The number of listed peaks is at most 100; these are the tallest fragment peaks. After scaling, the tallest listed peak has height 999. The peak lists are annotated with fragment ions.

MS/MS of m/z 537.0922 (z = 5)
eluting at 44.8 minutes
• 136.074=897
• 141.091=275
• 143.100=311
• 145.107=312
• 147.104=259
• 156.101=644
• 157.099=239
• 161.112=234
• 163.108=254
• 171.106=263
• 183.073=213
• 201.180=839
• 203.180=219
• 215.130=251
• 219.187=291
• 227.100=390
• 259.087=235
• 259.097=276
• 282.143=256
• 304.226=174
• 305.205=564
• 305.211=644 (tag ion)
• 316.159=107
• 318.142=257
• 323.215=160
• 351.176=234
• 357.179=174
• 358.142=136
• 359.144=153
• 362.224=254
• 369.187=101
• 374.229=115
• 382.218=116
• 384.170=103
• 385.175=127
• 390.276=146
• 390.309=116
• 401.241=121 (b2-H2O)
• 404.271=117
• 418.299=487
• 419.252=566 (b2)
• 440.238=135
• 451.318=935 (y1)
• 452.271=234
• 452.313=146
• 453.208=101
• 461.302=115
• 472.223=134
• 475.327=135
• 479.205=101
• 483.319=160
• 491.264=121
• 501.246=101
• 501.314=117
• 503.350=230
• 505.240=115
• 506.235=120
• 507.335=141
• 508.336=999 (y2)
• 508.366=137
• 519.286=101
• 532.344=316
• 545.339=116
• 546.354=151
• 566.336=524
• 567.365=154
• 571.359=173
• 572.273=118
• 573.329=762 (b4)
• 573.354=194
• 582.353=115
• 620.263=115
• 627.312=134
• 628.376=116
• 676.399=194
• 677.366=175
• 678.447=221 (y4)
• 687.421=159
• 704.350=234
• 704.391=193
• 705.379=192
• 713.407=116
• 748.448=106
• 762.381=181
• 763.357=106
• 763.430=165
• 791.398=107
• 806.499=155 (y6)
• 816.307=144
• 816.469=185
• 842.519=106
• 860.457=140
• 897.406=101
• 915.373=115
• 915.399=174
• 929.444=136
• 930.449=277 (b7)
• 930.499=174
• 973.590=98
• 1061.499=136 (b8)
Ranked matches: {"[+304.2054]-GGPGMPEMLTPTSAIMGAGLGK[+304.2054]": "90%"}
Mass error: +1.3 ppm
Backbone bonds with an ion: 8 of 21

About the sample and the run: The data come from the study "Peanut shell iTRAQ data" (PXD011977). Sample origin: Arachis hypogaea. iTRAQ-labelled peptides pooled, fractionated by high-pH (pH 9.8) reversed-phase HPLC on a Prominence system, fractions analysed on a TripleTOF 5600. Experimental condition: run type: fraction series; material: shell; extract: high-pH reversed-phase peptide fraction; itraq channels: mixed treatment conditions. Digest: trypsin. Instrument = TripleTOF 5600.